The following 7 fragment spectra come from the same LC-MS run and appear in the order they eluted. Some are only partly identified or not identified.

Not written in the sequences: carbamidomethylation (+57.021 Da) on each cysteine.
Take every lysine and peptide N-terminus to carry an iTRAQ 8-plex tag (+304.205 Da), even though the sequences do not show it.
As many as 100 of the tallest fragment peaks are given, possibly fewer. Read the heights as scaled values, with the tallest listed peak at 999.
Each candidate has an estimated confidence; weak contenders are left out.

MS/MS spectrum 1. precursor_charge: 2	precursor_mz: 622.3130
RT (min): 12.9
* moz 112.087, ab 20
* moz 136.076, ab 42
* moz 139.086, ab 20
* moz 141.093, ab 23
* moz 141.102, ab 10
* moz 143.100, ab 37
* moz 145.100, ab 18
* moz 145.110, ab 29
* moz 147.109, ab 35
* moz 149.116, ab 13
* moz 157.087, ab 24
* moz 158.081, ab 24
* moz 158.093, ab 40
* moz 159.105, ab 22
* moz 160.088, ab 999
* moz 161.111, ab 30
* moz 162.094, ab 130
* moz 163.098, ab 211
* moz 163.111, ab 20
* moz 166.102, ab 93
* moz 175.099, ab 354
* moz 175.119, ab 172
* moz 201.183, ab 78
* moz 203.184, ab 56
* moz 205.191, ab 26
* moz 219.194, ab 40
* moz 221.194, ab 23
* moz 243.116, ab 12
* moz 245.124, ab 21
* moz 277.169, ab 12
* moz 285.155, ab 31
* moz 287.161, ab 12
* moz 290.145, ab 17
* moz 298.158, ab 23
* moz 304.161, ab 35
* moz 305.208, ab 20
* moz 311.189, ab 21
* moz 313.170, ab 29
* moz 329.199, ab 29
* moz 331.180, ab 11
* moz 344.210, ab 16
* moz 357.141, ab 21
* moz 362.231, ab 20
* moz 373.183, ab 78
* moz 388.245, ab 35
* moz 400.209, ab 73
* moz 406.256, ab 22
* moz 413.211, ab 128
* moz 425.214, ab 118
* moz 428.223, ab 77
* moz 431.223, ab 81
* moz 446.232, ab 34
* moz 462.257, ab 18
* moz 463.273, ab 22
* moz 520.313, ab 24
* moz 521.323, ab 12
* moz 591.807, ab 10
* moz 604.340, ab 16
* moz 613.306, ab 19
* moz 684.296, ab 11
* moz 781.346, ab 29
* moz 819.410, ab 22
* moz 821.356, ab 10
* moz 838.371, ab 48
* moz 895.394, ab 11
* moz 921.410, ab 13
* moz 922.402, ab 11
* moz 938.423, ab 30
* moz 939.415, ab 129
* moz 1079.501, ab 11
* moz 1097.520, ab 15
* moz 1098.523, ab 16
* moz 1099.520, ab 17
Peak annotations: 175.119 -> y1 +R | 425.214 -> y3 +YS | 684.296 -> y6 +GSD | 781.346 -> y7 +P | 838.371 -> y8 +G | 406.256 -> b1 +T | 463.273 -> b2 +G | 819.410 -> b6 | 158.093 -> y1-NH3 | 245.124 -> y2-NH3 | 821.356 -> y8-NH3 | 613.306 -> precursor-H2O++ | 112.087 -> imm R-NH3 | 136.076 -> imm Y
Peptide call: TGPGSDYSR
How sure: fair

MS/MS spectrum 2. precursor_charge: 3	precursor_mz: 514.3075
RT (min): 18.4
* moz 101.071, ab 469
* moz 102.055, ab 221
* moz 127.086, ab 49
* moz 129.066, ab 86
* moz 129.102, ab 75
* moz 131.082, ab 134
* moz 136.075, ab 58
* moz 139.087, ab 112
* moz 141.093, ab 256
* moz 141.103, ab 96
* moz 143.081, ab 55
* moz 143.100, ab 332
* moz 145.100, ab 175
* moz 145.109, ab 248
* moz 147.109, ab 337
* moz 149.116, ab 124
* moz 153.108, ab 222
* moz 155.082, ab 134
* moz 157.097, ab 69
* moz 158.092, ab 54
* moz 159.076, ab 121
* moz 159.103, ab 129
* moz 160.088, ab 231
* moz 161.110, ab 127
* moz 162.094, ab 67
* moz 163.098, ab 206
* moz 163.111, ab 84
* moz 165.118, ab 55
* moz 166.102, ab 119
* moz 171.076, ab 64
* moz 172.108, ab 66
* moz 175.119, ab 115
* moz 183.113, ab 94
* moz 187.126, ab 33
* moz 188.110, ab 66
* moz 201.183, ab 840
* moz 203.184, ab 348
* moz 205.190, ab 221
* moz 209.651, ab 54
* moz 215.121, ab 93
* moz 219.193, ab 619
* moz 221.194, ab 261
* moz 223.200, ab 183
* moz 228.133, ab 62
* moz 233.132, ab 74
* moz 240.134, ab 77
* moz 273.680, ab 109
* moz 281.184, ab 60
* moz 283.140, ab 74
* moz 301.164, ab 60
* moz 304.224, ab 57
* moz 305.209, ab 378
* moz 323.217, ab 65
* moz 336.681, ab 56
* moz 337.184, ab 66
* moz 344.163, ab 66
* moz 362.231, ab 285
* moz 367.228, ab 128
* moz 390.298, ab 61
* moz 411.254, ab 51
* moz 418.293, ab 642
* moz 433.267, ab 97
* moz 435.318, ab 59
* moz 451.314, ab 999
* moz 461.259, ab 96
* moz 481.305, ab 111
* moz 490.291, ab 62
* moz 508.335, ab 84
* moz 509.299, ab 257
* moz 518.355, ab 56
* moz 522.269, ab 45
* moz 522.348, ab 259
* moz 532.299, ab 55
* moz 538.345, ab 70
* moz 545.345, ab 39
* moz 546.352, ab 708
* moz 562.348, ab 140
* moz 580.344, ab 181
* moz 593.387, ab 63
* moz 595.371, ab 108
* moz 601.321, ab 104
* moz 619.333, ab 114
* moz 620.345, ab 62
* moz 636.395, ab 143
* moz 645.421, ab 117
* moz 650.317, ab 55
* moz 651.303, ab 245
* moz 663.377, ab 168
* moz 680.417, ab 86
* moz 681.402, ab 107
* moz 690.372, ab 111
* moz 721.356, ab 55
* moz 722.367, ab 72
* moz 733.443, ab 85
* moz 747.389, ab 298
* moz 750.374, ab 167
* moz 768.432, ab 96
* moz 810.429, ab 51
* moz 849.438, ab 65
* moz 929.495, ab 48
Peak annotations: 451.314 -> y1 +K | 681.402 -> y3 +TE | 768.432 -> y4 +S | 418.293 -> b1 +L | 546.352 -> b2 +Q | 645.421 -> b3 +V | 562.348 -> y2-H2O | 390.298 -> a1 | 518.355 -> a2 | 101.071 -> imm Q | 102.055 -> imm E | 305.209 -> whole tag
Peptide call: LQVQSTEK
How sure: good
Species: Microcystis aeruginosa | Order not fixed by the main ion series: T6-E7

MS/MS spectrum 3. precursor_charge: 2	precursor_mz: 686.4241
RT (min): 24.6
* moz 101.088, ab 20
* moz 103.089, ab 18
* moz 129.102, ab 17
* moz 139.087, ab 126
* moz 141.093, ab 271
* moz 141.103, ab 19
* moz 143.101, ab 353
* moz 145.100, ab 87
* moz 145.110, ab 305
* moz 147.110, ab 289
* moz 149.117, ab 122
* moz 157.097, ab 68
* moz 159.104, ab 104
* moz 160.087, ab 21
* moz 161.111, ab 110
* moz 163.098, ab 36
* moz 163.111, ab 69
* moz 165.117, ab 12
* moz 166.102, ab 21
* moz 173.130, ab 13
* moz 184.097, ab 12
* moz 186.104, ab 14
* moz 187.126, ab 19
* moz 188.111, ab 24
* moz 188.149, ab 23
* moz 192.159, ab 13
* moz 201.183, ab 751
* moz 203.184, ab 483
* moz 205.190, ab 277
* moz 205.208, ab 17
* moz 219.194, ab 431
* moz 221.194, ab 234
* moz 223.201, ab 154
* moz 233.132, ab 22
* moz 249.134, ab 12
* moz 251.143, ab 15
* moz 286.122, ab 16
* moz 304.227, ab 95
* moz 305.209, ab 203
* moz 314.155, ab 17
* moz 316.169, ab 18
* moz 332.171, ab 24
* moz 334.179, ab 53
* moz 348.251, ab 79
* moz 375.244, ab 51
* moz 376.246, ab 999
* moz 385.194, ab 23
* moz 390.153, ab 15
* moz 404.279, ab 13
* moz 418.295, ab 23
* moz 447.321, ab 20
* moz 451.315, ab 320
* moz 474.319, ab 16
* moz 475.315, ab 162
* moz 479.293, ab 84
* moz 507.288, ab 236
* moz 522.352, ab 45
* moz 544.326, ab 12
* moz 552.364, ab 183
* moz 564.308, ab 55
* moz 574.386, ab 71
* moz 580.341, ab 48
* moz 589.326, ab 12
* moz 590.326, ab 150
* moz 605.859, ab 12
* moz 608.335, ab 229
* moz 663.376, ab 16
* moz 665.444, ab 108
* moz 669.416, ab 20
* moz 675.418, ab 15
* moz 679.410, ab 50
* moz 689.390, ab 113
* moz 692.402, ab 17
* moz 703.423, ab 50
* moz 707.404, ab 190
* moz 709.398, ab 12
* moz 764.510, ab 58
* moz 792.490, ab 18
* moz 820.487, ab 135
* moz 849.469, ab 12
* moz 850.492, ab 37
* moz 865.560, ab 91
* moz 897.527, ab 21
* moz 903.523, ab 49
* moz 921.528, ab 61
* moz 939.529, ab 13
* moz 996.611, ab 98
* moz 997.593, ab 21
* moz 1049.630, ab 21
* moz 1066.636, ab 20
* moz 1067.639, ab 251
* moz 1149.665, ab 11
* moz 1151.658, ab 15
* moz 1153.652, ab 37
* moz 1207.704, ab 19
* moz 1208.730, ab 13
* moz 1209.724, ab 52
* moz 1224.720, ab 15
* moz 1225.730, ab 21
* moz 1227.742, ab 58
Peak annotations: 451.315 -> y1 +K | 522.352 -> y2 +A | 669.416 -> y3 +F | 897.527 -> y5 +VE | 376.246 -> b1 +A | 475.315 -> b2 +V | 574.386 -> b3 +V | 703.423 -> b4 +E | 850.492 -> b5 +F | 921.528 -> b6 +A | 903.523 -> b6-H2O | 348.251 -> a1 | 447.321 -> a2 | 305.209 -> whole tag
Peptide call: AVVEFAK
How sure: fair

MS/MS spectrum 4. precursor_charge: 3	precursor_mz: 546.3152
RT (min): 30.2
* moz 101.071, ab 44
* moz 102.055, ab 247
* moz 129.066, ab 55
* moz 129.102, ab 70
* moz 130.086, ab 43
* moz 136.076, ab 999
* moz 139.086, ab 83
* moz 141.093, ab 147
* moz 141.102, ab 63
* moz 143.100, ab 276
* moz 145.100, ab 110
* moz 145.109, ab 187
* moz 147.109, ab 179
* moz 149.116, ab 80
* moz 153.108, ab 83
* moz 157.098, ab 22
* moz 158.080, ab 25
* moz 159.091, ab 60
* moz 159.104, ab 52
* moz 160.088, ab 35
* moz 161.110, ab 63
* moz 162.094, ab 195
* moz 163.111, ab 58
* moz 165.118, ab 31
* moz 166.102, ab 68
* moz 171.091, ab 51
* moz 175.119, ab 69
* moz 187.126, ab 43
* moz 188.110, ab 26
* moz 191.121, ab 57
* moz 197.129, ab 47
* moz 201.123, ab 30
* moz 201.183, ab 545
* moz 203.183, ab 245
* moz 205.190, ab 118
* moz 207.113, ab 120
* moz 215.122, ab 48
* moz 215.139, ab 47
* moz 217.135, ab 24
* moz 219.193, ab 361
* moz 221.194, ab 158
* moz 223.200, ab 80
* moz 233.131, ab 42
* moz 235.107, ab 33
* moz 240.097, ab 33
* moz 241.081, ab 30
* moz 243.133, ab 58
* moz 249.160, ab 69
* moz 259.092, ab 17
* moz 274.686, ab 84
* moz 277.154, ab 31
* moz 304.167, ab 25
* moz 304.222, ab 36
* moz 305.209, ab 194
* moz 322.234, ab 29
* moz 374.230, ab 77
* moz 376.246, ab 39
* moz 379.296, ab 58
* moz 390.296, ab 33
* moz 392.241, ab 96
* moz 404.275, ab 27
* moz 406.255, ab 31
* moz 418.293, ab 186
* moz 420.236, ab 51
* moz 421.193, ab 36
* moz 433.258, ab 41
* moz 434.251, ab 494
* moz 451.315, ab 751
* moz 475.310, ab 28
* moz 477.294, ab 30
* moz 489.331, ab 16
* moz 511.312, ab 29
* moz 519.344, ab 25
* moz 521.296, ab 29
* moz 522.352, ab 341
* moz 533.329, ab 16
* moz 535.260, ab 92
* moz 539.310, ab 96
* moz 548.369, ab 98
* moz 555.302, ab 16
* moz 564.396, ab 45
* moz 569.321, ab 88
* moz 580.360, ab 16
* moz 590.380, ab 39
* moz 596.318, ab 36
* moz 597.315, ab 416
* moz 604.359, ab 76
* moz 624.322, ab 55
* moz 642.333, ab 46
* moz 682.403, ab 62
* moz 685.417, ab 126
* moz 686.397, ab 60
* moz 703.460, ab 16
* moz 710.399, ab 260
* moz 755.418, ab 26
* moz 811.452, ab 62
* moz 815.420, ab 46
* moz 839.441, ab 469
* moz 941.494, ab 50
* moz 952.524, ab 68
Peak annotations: 451.315 -> y1 +K | 522.352 -> y2 +A | 685.417 -> y3 +Y | 434.251 -> b1 +E | 597.315 -> b2 +Y | 710.399 -> b3 +L | 839.441 -> b4 +E | 952.524 -> b5 +I | 406.255 -> a1 | 569.321 -> a2 | 682.403 -> a3 | 102.055 -> imm E | 136.076 -> imm Y | 305.209 -> whole tag
Peptide call: EYLEIYAK
How sure: good
Species: Microcystis aeruginosa | Order not fixed by the main ion series: none

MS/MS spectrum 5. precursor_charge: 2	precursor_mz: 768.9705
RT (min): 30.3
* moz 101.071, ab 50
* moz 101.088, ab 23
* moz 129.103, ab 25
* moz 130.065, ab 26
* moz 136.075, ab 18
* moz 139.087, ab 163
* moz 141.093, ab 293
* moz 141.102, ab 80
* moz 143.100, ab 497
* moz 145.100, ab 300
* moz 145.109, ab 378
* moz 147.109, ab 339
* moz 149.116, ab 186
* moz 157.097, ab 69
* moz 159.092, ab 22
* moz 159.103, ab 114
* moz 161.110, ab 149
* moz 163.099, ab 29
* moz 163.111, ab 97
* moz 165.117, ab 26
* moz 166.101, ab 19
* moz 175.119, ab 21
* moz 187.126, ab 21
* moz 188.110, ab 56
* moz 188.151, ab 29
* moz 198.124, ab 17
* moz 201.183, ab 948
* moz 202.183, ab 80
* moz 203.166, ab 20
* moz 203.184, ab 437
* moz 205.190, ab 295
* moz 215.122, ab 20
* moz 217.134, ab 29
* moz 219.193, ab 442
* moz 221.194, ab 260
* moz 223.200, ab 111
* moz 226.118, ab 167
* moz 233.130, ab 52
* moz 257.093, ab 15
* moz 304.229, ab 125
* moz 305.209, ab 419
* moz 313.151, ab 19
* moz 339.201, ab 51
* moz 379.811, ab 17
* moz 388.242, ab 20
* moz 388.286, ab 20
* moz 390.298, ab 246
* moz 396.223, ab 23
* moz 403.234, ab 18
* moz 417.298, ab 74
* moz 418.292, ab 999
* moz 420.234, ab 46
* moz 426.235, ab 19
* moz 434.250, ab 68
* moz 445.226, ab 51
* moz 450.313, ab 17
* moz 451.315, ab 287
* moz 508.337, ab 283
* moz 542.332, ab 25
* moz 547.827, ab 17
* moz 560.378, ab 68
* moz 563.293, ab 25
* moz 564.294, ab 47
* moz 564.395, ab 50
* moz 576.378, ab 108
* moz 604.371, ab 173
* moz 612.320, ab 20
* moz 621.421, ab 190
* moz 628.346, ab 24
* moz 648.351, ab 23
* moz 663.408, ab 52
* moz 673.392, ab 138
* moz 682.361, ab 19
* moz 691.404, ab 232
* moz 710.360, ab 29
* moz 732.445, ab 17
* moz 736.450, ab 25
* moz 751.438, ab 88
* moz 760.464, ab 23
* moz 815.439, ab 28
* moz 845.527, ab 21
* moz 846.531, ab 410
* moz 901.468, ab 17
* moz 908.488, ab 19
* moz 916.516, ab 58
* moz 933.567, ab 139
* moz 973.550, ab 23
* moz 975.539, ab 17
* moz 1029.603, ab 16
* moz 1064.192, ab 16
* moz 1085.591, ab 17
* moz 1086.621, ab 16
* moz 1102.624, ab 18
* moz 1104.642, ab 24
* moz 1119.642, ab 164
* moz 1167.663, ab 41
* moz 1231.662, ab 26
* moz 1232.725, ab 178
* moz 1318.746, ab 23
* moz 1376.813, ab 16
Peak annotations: 451.315 -> y1 +K | 508.337 -> y2 +G | 621.421 -> y3 +L | 846.531 -> y5 +PQ | 933.567 -> y6 +S | 1119.642 -> y7 +W | 418.292 -> b1 +I | 604.371 -> b2 +W | 691.404 -> b3 +S | 916.516 -> b5 +PQ | 1029.603 -> b6 +L | 1086.621 -> b7 +G | 1102.624 -> y7-NH3 | 673.392 -> b3-H2O | 390.298 -> a1 | 576.378 -> a2 | 663.408 -> a3 | 313.151 -> int(SPQ) | 339.201 -> int(PQL) | 396.223 -> int(PQLG) | 426.235 -> int(SPQL) | 101.071 -> imm Q | 159.092 -> imm W | 305.209 -> whole tag
Peptide call: IWSPQLGK
How sure: fair

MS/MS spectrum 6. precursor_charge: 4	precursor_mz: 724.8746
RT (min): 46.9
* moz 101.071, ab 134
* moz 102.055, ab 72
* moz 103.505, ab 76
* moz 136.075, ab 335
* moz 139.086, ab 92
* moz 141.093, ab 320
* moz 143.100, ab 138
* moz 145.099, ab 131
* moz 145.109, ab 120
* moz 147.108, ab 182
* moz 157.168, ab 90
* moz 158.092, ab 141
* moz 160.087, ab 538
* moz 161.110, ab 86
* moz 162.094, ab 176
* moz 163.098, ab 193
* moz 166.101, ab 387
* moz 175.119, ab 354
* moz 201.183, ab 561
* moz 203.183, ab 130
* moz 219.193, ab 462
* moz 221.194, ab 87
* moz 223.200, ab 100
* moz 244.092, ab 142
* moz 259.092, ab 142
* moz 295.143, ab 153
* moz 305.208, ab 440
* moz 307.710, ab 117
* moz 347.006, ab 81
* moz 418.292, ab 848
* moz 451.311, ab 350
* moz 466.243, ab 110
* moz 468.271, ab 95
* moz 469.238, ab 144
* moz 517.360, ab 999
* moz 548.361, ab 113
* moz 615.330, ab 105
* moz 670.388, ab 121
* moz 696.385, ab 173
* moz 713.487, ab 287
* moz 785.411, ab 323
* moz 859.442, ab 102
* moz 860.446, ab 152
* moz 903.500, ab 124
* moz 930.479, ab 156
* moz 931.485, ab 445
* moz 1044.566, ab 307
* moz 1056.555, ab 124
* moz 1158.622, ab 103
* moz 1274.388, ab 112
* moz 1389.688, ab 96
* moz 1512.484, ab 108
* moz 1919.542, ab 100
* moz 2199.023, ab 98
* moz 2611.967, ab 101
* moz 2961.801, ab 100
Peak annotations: no assignments
Peptide call: unassigned

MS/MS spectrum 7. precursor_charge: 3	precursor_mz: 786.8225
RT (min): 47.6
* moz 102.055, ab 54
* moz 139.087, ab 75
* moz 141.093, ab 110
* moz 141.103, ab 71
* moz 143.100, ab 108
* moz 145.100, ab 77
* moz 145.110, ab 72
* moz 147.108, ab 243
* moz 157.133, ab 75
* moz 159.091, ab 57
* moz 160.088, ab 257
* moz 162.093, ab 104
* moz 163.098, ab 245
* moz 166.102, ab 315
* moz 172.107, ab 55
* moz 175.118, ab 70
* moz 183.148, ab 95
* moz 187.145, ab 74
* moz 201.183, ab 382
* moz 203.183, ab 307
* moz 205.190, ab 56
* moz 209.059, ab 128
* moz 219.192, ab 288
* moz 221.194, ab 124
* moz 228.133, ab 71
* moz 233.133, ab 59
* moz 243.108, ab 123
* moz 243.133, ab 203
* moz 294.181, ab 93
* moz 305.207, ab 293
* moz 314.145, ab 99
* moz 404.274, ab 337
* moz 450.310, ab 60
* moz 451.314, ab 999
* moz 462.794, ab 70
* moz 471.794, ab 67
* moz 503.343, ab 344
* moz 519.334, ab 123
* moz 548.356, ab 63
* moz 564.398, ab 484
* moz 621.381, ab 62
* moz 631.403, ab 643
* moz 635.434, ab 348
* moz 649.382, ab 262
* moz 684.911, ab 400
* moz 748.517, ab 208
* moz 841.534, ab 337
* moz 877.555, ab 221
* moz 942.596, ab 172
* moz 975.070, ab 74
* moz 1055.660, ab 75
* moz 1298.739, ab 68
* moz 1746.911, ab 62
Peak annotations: 451.314 -> y1 +K | 564.398 -> y2 +L | 635.434 -> y3 +A | 748.517 -> y4 +L | 877.555 -> y5 +E | 404.274 -> b1 +V | 503.343 -> b2 +V | 631.403 -> b3 +Q | 841.534 -> b5 +PL | 942.596 -> b6 +T | 1055.660 -> b7 +L | 228.133 -> int(VQ) | 243.108 -> int(NQ) | 243.133 -> int(IE) | 314.145 -> int(NQA) | 102.055 -> imm E | 305.207 -> whole tag
Peptide call: VVQPLTLNQAIELALK
How sure: firm
Species: Microcystis aeruginosa | Order not fixed by the main ion series: P4-L5, N8-I11

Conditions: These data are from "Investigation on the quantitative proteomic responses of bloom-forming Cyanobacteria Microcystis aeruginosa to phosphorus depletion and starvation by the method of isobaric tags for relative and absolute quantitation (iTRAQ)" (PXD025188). Source organism: Microcystis aeruginosa. Cells ground in liquid nitrogen, TCA/acetone precipitation, SDT lysis, FASP trypsin digestion, 8-plex iTRAQ labelling, pooled, SCX fractionation into 15 fractions, C18 nanoLC-MS/MS (60 min) on Q Exactive, positive mode, top-10 HCD. Sample conditions: strain: FACHB-905; material: cells; medium: BG-11 with varied phosphorus; time: 7 days; mixed conditions: phosphorus 5.4 mg/L (2 replicates), 0.054 mg/L (3 replicates), 0 mg/L (3 replicates); fraction: SCX fraction 7. For digestion, trypsin was used. MS instrument: Q Exactive HF | fragmentation: HCD.